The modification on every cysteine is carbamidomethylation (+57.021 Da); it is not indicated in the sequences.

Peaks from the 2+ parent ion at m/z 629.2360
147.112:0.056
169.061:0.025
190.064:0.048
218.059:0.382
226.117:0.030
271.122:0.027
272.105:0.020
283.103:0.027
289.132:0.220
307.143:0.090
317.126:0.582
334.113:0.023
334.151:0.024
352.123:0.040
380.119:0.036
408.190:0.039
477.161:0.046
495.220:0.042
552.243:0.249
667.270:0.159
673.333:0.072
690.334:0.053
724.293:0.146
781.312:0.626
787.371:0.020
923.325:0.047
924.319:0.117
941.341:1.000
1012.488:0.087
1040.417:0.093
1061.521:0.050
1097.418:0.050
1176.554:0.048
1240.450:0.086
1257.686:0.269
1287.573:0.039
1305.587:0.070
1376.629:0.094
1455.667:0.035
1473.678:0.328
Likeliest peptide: CGVCGGN[Deamidated]GSTCK
How sure: very high
Chemical formula: C45H76N16O20S3
Calculated monoisotopic mass: 1256.4584 Da
Error: -0.8 ppm
Share of listed intensity explained: 72%
Backbone bonds with an ion: 10 of 11
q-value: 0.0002
Protein match: A disintegrin and metalloproteinase with thrombospondin motifs 1 (ADAMTS1, Q9UHI8)
Precursor neutral mass: 1256.457 Da
Order not shown by the fragments: C1-G2
Identified fragments:
- 147.11: y1
- 190.06: a2
- 218.06: b2
- 289.13: a3
- 307.14: y2
- 317.13: b3
- 408.19: y3
- 477.16: b4
- 495.22: y4
- 552.24: y5
- 667.27: y6
- 724.29: y7
- 781.31: y8
- 923.33: y9-H2O
- 924.32: y9-NH3
- 941.34: y9
- 1040.42: y10

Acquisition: Sample from Homo sapiens. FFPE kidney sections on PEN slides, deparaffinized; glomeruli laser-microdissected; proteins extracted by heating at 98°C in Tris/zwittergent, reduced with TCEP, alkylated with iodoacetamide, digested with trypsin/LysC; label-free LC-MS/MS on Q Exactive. Conditions of this sample: material: kidney glomeruli (laser-microdissected, FFPE biopsy); clinical group: membranous nephropathy. Digestion protease: trypsin. Acquisition was done on Q Exactive.